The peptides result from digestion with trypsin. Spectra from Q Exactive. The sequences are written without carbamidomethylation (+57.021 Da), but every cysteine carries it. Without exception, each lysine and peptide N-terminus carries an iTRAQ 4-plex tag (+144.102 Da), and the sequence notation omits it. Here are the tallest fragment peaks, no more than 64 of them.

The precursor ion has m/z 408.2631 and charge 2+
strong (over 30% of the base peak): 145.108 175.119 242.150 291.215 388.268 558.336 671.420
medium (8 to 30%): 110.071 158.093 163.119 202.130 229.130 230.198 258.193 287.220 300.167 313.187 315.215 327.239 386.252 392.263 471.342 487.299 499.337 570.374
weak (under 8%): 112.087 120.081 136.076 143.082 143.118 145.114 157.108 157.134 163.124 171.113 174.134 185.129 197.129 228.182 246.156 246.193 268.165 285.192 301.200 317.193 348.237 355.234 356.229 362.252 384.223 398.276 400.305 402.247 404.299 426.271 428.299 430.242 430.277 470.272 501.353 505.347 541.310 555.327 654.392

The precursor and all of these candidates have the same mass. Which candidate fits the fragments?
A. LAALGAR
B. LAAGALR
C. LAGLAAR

C - LAGLAAR. Counting the matched b and y ions gives 6 for A, 4 for B and 10 for C.

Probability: 99%
Peak identities: imm R-NH3 at 112.087 | whole tag at 145.108 | y1-H2O at 157.108 | y1-NH3 at 158.093 | y1 at 175.119 | y2-NH3 at 229.130 | a1 at 230.198 | AGL internal at 242.150 | y2 at 246.156 | b1 at 258.193 | y3-NH3 at 300.167 | AGLA internal at 313.187 | y3 at 317.193 | b3 at 386.252 | y4 at 430.277 | y5-NH3 at 470.272 | a4 at 471.342 | y5 at 487.299 | b4 at 499.337 | y6-NH3 at 541.310 | y6 at 558.336 | b5 at 570.374